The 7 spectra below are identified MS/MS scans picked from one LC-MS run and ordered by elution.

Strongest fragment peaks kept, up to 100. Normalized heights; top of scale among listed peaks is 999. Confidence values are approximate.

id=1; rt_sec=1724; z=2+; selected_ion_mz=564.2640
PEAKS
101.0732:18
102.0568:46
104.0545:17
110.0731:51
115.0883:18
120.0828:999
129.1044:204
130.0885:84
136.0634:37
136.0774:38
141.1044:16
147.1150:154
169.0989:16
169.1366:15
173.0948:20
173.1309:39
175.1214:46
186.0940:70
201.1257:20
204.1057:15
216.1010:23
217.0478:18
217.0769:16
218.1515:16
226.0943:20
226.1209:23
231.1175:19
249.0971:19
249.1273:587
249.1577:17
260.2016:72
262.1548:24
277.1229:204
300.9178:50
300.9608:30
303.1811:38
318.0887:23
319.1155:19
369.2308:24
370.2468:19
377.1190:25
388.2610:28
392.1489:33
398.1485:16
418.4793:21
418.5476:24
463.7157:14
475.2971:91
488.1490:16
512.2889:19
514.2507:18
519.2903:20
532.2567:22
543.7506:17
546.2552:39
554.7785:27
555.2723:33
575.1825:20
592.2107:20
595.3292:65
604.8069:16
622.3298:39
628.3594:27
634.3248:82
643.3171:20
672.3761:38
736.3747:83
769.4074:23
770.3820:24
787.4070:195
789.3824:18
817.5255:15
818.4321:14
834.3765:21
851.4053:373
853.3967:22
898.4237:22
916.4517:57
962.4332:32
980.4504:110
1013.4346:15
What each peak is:
Imm-F 120.0828
a2+ 249.1273
y7+ 851.4053
b2+ 277.1229
y1-H2O+ 129.1044
y7-CH4SO+ 787.4070
y1+ 147.1150
y8+ 980.4504
y4+ 475.2971
y1-NH3+ 130.0885
y6+ 736.3747
y2+ 260.2016
y8-CH4SO+ 916.4517
Imm-E 102.0568
y5+ 622.3298
y6-CH4SO+ 672.3761
b3+ 392.1489
y8-H2O+ 962.4332
y3+ 388.2610
int DNM[+15.9949] 377.1190
int SQ 216.1010
y7-NH3+ 834.3765
Imm-Q 101.0732
Imm-M 104.0545
First choice: FEDNM[+15.9949]SQIK 99%

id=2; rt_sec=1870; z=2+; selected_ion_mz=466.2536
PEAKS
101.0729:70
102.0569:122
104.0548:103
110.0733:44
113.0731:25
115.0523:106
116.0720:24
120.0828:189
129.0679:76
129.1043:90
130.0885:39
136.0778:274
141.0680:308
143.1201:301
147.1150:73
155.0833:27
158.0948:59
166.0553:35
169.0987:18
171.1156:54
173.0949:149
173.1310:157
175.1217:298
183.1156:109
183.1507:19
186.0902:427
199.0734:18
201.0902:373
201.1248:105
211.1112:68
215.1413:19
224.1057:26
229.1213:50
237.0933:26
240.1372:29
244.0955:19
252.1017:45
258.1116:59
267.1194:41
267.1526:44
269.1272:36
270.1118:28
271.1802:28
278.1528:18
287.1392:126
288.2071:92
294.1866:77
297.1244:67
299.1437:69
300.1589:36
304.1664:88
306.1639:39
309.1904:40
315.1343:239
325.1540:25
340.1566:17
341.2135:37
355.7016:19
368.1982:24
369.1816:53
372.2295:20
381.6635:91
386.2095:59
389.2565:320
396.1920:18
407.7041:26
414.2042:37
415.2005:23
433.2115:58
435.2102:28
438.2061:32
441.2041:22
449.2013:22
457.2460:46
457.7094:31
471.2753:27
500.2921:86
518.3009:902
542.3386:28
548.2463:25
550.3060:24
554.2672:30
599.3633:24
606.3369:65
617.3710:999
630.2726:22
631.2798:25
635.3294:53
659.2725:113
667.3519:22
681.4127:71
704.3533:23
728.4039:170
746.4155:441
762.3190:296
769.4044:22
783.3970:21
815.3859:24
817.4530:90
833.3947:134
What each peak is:
y5+ 617.3710
y4+ 518.3009
y6+ 746.4155
b3+ 186.0902
int AE 201.0902
y3+ 389.2565
y1+ 175.1217
b4+ 315.1343
y6-H2O+ 728.4039
int AE-CO 173.0949
a4+ 287.1392
Imm-E 102.0569
b2+ 115.0523
int EV-CO 201.1248
y2+ 288.2071
y7+ 817.4530
y4-H2O+ 500.2921
int GA 129.0679
int GA-CO 101.0729
int EV-H2O 211.1112
b4-H2O+ 297.1244
int GAE 258.1116
a3+ 158.0948
a5+ 386.2095
int EV 229.1213
precursor-H2O++ 457.2460
y5++ 309.1904
b5+ 414.2042
int AEV 300.1589
y2-NH3+ 271.1802
y5-H2O+ 599.3633
y3-NH3+ 372.2295
int TL 215.1413
b5-H2O+ 396.1920
First choice: GGAEVETLR 99%

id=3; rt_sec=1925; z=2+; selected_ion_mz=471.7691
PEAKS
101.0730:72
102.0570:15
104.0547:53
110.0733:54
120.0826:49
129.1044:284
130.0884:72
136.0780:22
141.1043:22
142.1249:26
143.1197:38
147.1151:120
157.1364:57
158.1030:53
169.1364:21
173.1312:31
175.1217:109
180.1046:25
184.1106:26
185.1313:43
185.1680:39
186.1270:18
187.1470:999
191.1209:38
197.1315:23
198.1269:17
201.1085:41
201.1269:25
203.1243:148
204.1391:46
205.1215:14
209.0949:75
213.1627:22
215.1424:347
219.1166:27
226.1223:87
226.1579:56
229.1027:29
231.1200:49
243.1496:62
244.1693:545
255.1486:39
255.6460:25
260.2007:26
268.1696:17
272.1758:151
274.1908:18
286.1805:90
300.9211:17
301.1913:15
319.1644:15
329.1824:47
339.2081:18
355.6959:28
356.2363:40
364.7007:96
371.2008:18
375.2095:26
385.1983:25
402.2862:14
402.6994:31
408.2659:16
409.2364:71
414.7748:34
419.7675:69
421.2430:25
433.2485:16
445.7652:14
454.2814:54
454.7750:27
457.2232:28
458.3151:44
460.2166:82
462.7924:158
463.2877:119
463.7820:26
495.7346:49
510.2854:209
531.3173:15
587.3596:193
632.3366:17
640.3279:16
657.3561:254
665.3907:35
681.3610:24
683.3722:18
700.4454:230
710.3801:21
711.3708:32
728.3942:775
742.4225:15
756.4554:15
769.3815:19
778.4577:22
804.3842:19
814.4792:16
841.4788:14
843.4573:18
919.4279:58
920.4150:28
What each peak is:
a2+ 187.1470
y6+ 728.3942
b2+ 215.1424
y5+ 657.3561
y4+ 510.2854
y2+ 272.1758
y1+ 175.1217
y6++ 364.7007
b3+ 286.1805
y3+ 409.2364
int LA-CO 157.1364
Imm-H 110.0733
Imm-F 120.0826
y5++ 329.1824
int LA 185.1313
y2-NH3+ 255.1486
int AF-CO 191.1209
y6-NH3+ 711.3708
y6-H2O++ 355.6959
int AFTH 457.2232
int AF 219.1166
y7++ 421.2430
y4++ 255.6460
b2-H2O+ 197.1315
y6-H2O+ 710.3801
b3-H2O+ 268.1696
y5-NH3+ 640.3279
b4+ 433.2485
y7+ 841.4788
First choice: TLAFTHPR 99%
Probably mixed in: NKIEAIVR, 2+, precursor 471.80. Ions: b2+ 243.1496, y2+ 274.1908, b3+ 356.2363, y4+ 458.3151, y5+ 587.3596, y6+ 700.4454

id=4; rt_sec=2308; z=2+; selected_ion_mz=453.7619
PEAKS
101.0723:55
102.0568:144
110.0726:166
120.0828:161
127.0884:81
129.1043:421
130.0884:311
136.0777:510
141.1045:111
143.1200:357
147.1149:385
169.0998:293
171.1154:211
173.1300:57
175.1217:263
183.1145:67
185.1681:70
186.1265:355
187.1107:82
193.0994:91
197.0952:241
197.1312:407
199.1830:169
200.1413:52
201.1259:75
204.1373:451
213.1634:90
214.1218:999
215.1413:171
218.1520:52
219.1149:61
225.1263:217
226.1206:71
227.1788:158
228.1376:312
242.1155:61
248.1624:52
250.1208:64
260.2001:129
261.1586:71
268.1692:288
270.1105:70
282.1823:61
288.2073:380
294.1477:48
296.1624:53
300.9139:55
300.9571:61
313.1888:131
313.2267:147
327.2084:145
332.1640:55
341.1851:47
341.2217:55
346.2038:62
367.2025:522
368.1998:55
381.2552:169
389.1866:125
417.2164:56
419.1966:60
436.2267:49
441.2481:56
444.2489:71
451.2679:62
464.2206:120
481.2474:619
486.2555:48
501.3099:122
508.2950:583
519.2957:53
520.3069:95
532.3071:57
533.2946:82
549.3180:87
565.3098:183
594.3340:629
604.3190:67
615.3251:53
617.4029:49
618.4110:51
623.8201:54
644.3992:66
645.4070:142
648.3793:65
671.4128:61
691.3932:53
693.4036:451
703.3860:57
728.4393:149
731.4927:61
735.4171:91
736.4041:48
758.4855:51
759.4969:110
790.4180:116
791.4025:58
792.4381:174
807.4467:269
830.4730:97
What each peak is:
b2+ 214.1218
y7+ 693.4036
y1-H2O+ 129.1043
y1+ 147.1149
a2+ 186.1265
y1-NH3+ 130.0884
b2-NH3+ 197.0952
Imm-F 120.0828
b3+ 327.2084
y2-NH3+ 201.1259
y2+ 218.1520
y2-H2O+ 200.1413
First choice: NVIAGSFAK 85%

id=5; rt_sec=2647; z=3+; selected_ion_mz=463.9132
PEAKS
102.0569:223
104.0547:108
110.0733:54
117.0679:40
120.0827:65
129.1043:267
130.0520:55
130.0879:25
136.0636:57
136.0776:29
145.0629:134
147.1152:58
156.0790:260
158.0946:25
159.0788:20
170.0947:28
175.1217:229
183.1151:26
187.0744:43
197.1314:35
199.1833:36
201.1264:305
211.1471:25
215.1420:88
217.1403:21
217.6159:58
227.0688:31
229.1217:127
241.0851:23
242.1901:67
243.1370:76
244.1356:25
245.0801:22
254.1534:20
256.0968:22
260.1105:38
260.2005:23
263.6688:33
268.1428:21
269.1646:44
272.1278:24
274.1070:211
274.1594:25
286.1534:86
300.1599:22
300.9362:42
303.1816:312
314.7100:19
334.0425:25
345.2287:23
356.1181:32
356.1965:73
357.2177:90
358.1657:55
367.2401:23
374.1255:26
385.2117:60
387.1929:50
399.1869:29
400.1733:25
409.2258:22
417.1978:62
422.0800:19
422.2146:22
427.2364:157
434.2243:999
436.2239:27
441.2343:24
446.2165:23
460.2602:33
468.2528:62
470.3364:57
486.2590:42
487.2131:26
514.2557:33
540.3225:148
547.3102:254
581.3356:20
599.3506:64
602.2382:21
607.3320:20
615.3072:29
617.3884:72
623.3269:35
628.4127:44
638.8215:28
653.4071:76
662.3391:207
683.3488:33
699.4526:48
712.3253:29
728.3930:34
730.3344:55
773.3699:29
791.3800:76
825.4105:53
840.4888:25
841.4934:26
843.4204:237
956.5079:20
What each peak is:
y3+ 434.2243
y2+ 303.1816
int DL-CO 201.1264
y4+ 547.3102
b7+ 843.4204
y1+ 175.1217
Imm-E 102.0569
y5+ 662.3391
int DL 229.1217
Imm-M 104.0547
b3+ 357.2177
int LE-CO 215.1420
y2-NH3+ 286.1534
int LE 243.1370
y6+ 791.3800
b2+ 242.1901
b5+ 599.3506
y3-NH3+ 417.1978
y3++ 217.6159
int DLE 358.1657
b7-H2O+ 825.4105
y6-H2O++ 387.1929
int MQ 260.1105
b6+ 728.3930
int ED-H2O 227.0688
y6-H2O+ 773.3699
y10++ 638.8215
int DLEE 487.2131
int EED 374.1255
y1-NH3+ 158.0946
y4++ 274.1594
int ED 245.0801
b7++ 422.2146
b5-H2O+ 581.3356
b8+ 956.5079
First choice: LKDLEEDIMQR 98%

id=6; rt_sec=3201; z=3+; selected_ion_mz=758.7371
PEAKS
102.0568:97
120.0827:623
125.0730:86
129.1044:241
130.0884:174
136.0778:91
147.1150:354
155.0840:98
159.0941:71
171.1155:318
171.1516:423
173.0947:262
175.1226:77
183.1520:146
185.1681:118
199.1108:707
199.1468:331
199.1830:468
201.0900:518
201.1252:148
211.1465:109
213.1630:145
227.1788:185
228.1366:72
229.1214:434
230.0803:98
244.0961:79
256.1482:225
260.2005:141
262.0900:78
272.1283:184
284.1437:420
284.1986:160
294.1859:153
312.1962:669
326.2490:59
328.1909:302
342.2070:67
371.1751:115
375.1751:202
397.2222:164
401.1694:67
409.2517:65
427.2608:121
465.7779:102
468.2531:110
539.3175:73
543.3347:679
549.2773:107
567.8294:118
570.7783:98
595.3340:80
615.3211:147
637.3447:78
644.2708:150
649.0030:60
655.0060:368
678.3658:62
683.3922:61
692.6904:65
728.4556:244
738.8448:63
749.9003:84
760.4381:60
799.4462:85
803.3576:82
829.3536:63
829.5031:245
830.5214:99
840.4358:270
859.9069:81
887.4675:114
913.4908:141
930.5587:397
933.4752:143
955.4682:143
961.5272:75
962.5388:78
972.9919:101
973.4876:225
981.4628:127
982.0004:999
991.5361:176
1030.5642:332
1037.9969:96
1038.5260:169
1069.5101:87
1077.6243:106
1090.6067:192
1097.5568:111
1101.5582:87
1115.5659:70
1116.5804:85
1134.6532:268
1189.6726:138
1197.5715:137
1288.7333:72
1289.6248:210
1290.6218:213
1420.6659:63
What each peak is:
y18++ 982.0004
b2+ 199.1108
y4+ 543.3347
b3+ 312.1962
Imm-F 120.0827
int PW 284.1437
y8+ 930.5587
y18+++ 655.0060
y1+ 147.1150
a2+ 171.1155
b8+ 840.4358
y10+ 1134.6532
y7+ 829.5031
y6+ 728.4556
y1-H2O+ 129.1044
y18-NH3++ 973.4876
int PW-CO 256.1482
y1-NH3+ 130.0884
a3+ 284.1986
b3-H2O+ 294.1859
int PI-CO 183.1520
y17++ 933.4752
b9+ 955.4682
y2+ 260.2005
b12+ 1197.5715
y10++ 567.8294
int PWS 371.1751
int PI 211.1465
y9+ 1077.6243
y8++ 465.7779
y18-H2O++ 972.9919
int DN 230.0803
b10+ 1069.5101
b5+ 595.3340
y9++ 539.3175
Imm-W 159.0941
b4+ 409.2517
First choice: TPIPWSSADNAGFTTGKPWLK 99%

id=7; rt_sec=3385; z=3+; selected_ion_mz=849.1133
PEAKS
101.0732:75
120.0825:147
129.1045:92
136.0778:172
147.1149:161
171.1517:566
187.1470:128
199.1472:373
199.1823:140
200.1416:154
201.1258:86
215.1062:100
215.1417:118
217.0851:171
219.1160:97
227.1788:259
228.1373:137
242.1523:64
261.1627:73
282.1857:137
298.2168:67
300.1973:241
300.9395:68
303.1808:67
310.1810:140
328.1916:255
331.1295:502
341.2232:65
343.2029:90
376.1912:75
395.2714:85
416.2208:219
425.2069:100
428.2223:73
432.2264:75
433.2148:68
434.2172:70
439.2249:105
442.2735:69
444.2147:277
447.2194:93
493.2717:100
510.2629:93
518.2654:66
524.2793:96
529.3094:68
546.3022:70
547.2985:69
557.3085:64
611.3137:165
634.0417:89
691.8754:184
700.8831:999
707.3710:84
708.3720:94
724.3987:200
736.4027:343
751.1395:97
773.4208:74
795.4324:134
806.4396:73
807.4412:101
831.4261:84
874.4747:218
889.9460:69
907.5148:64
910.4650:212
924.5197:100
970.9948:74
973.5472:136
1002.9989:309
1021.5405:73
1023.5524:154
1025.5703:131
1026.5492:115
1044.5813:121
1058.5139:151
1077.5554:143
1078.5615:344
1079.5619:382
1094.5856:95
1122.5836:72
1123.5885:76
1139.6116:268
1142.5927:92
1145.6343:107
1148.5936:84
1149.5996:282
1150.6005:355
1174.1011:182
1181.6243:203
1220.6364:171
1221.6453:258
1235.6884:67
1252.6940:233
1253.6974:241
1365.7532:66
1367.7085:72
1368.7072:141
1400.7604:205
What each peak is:
a2+ 171.1517
b2+ 199.1472
y18++ 1002.9989
b3+ 300.1973
y8+ 910.4650
y11+ 1181.6243
y6+ 724.3987
y21++ 1174.1011
Imm-Y 136.0778
y5+ 611.3137
y1+ 147.1149
y9+ 1023.5524
y19-NH3++ 1058.5139
y10-NH3+ 1077.5554
b3-H2O+ 282.1857
y7+ 795.4324
y3+ 439.2249
y10+ 1094.5856
y8-NH3++ 447.2194
y4+ 510.2629
y1-H2O+ 129.1045
int TLQ 343.2029
b4-H2O+ 395.2714
y6-NH3+ 707.3710
Imm-Q 101.0732
y18-CH4SO++ 970.9948
int VTLQ 442.2735
y16++ 889.9460
y13+ 1365.7532
First choice: VVTLQPEHEM[+15.9949]ALSALDAITAYEK 98%
Probably mixed in: LLAPGTTAVTELVEQR, 2+, precursor 849.49. Ions: b2+ 227.1788, b3+ 298.2168, y2+ 303.1808, y3+ 432.2264, y7+ 874.4747, y8+ 973.5472, y9+ 1044.5813, y10+ 1145.6343, y13+ 1400.7604

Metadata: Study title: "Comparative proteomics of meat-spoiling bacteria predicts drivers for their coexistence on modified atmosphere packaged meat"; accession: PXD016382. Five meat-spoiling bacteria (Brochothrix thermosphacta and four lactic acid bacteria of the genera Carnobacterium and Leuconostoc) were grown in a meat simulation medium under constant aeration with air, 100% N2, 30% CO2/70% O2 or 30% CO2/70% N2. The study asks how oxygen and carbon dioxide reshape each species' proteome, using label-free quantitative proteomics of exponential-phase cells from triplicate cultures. Conditions of this sample: material: bacterial cells; medium: meat simulation medium; time: exponential growth phase. The digesting enzyme was trypsin. MS2 spectra: HCD, acquired on Q Exactive HF-X.